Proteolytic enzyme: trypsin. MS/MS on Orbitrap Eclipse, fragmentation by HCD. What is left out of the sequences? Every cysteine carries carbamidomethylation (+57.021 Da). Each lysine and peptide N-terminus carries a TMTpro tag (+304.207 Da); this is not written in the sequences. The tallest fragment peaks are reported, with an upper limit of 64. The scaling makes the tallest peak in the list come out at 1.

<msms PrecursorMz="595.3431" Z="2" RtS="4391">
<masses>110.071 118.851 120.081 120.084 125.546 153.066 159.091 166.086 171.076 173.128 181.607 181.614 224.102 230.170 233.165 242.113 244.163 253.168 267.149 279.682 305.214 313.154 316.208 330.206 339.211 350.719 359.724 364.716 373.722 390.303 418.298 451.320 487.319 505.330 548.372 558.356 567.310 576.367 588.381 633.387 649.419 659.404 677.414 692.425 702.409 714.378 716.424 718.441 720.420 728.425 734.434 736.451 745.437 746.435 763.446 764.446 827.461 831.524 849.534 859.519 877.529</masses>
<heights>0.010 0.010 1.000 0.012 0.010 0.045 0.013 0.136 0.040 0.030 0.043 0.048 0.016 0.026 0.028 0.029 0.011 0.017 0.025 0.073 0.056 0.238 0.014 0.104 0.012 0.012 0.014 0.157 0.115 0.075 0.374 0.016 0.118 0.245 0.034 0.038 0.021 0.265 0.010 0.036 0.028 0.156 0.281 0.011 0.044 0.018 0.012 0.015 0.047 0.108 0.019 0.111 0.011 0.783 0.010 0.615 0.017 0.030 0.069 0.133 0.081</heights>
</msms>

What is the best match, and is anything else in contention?
- ISATSIFF (firm)

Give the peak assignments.
imm. F	120.081
y_1	166.086
tag ion	305.214
y_2	313.154
a_1	390.303
b_1	418.298
b_2-H2O	487.319
b_2	505.330
a_3	548.372
b_3-H2O	558.356
b_3	576.367
a_4	649.419
b_4-H2O	659.404
b_4	677.414
a_5	736.451
b_5-H2O	746.435
b_5	764.446
a_6	849.534
b_6-H2O	859.519
b_6	877.529

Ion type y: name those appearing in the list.
y1 and y2.